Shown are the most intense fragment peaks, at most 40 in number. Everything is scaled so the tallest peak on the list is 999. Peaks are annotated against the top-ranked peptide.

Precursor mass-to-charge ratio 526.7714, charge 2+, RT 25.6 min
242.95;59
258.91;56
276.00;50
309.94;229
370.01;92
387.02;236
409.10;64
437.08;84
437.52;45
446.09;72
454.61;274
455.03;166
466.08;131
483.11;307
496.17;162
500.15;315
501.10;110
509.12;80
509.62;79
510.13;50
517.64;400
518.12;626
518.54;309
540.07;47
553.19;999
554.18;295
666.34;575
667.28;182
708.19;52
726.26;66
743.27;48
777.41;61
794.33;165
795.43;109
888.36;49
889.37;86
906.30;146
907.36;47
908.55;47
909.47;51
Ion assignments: b3 = 258.91, y2 = 309.94, b4-NH3 = 370.01, b4 = 387.02, y3 = 409.10, y8²⁺ = 454.61, y9²⁺ or b5-NH3 = 483.11, y4 = 496.17, b5 = 500.15, b5 13C = 501.10, precursor-H2O²⁺ = 518.12, b6-NH3 = 540.07, y5 = 553.19, y5 13C = 554.18, y6 = 666.34, y6 13C = 667.28, b8-NH3 = 726.26, b8 = 743.27, y7-NH3 = 777.41, y7 = 794.33, y7 13C = 795.43, b9-H2O = 888.36, b9-NH3 = 889.37, b9 = 906.30, b9 13C = 907.36
Peptide call: SGNQLGSVYK, probability 99%
PTMs: none
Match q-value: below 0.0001
Order not shown by the fragments: S1-G2

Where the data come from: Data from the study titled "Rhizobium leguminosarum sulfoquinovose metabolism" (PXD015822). The material is from Rhizobium cf. leguminosarum. Sample conditions: material: whole cell lysate; treatment: sulfoquinovose. Digested with trypsin. Fragmentation by CID; spectra measured on LTQ Orbitrap Elite. Fragment masses are of low resolution, good to about 0.5 m/z.